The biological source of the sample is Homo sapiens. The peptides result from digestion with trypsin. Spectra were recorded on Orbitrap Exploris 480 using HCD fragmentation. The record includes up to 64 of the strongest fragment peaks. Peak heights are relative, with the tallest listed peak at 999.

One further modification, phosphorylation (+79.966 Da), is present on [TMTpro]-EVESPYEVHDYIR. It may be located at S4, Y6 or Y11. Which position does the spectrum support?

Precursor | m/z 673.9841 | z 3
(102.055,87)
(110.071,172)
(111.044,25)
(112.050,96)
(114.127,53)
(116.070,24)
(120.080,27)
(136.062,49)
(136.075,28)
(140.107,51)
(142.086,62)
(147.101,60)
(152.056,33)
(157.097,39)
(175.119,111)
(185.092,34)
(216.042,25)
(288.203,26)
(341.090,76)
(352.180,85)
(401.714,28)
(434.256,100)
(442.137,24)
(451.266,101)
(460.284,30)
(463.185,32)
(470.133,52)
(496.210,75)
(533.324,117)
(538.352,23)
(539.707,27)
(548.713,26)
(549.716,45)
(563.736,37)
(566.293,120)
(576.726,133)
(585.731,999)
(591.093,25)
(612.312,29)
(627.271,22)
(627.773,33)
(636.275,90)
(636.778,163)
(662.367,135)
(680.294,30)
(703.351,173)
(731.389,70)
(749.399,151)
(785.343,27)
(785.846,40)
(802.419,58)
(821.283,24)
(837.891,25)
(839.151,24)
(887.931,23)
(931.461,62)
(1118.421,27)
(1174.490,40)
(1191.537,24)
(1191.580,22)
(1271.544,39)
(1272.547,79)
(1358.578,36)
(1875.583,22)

With the modification on Y6 there is a fit to y9(2+) at 636.275, b4 at 749.399 and y8 at 1174.490; with it on S4 there is not. y3 at 451.266, y4 at 566.293 and y5 at 703.351 will fit Y6 but will not fit Y11. Y6 is the site: [TMTpro]-EVESPY[Phospho]EVHDYIR.

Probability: 99%
Peak assignments: 703.351 is y5 | 110.071 is imm(H) | 749.399 is b4 | 662.367 is b3 | 566.293 is y4 | 533.324 is b2 | 175.119 is y1 | 451.266 is y3 | 434.256 is b1 | 636.275 is y9(2+) | 102.055 is imm(E) | 352.180 is y5(2+) | 731.389 is b4-H2O | 931.461 is y7 | 802.419 is y6 | 470.133 is internal-PY[Phospho]E | 785.846 is b10(2+) isotope | 1174.490 is y8 | 1271.544 is y9 | 1358.578 is y10 | 627.773 is y9-H2O(2+) isotope | 401.714 is y6(2+) | 136.075 is imm(Y) | 785.343 is b10(2+) | 288.203 is y2 | 216.042 is imm(Y(ph)) | 821.283 is internal-PY[Phospho]EVHD | 627.271 is y9-H2O(2+)